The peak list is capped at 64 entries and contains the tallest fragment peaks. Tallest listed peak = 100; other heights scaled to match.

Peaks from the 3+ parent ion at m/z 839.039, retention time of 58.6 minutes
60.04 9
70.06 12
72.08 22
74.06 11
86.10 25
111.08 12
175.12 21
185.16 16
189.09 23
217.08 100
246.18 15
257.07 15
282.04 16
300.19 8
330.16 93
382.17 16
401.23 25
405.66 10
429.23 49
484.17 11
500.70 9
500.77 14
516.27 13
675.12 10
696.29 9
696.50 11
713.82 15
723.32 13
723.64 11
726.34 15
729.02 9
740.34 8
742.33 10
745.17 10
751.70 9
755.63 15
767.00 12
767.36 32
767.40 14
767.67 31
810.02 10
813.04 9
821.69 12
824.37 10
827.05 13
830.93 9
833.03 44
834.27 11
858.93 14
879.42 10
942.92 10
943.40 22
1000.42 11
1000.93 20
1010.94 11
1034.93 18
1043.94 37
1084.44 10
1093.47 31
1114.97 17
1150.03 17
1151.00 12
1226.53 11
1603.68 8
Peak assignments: {"60.04": "a1+", "72.08": "imm(V)", "86.10": "imm(L/I)", "175.12": "y1+", "189.09": "a2+", "217.08": "b2+", "330.16": "b3+", "401.23": "a4+", "429.23": "b4+", "516.27": "b5+", "713.82": "b13++", "726.34": "y6+", "810.02": "y21+++", "833.03": "p-H2O+++", "942.92": "y16++", "1000.42": "y17++", "1000.93": "y17++ isotope", "1034.93": "y18-H2O++", "1043.94": "y18++", "1093.47": "y19++", "1150.03": "y20++", "1226.53": "y10+", "1603.68": "y13+"}
Possible identities:
1. SELVSDSGHTFEHTFDETGTYR (90%)
PTMs: none | Molecular formula: C108H155N29O41 | Theoretical neutral mass: 2514.0935 Da | Share of listed intensity explained: 54% | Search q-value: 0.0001 | Source protein: Halocyanin (hcp5, I3R6L9) | Residues: 264-285 | Protein's organism: Haloferax mediterranei | Precursor neutral mass: 2514.095 Da | Stretches of unproven order: S7-H9, T10-E12, T14-D16, E17-Y21

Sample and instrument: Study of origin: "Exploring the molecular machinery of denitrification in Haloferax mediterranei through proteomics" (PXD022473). The sample was sourced from Haloferax mediterranei ATCC 33500. Conditions of this sample: strain: R-4 (ATCC 33500); material: membrane fraction (detergent micelles); genotype: wild type; treatment: anaerobic with 50 mM nitrate (denitrifying); time: 6 days anaerobic incubation; medium: 20% salt water with 0.5% yeast extract; extract: Triton X-100 solubilised membrane proteins; method: reversed-phase peptide LC, positive ESI QTOF, Auto MS/MS. Proteins were subjected to digestion with trypsin. Acquired with CID fragmentation.